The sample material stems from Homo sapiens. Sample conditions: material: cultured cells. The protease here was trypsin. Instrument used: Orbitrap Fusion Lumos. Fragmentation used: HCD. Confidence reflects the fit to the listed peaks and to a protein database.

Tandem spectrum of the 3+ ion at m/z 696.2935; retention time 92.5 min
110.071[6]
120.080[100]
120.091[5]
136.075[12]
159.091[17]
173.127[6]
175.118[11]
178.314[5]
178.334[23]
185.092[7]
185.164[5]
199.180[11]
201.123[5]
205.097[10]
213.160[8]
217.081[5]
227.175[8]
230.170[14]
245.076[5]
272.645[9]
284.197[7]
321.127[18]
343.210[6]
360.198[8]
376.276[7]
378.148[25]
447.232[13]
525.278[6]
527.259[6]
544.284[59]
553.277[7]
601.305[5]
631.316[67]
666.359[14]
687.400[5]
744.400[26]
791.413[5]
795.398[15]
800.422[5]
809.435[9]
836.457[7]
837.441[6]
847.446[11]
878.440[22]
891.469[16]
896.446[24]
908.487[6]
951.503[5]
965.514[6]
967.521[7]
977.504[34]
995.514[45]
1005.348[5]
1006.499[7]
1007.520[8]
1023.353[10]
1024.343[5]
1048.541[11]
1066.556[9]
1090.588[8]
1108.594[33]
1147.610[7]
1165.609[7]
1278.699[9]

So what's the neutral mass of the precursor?
Applying (m/z − 1.00728) × 3 yields 2085.859 Da.

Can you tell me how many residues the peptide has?
A total of 20 residues.

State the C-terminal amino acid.
Arginine, R.

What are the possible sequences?
1. [+42.0106]-MFGAGDEDDTDFLSPSGGAR (confidence 99%)

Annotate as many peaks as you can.
120.08 = immonium F, 173.13 = int(LS-28), 175.12 = y1, 185.09 = int(SP), 201.12 = int(LS), 205.10 = int(FG), 217.08 = int(DT), 245.08 = int(DE), 272.65 = y6(2+), 321.13 = b2, 360.20 = y4, 378.15 = b3, 447.23 = y5, 527.26 = y6-17, 544.28 = y6, 631.32 = y7, 744.40 = y8, 891.47 = y9, 1006.50 = y10

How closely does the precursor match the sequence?
The theoretical m/z is 696.2935, which gives an error of +0.1 ppm.